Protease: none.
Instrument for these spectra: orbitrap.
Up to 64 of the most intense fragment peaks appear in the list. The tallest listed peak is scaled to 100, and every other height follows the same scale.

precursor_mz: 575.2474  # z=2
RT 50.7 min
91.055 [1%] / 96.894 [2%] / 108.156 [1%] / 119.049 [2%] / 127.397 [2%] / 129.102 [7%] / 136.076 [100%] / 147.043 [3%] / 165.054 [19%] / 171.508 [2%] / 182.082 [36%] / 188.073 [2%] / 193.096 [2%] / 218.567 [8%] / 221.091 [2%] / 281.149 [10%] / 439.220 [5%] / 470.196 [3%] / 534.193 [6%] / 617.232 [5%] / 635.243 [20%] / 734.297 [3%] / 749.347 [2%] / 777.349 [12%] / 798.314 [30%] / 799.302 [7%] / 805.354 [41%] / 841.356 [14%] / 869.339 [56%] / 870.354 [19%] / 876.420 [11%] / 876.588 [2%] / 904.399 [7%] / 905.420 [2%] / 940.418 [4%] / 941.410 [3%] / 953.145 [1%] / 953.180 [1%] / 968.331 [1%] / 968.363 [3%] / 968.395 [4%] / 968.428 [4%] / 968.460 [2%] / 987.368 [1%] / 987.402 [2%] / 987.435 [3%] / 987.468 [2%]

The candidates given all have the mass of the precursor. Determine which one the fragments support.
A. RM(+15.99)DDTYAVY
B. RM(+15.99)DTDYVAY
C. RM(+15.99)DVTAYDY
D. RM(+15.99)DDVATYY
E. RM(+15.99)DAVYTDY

A fits best. Matching b and y ions: 7 for A, 4 for B, 2 for C, 4 for D and 2 for E.

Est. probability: 0.99
Peaks accounted for: immonium Y (136.076); b7 (869.339); y1 (182.082); b6 (798.314); b5 (635.243); y2 (281.149); b4 (534.193); b5-H2O (617.232); a8 (940.418); b8 (968.428); b4-CH4SO (470.196)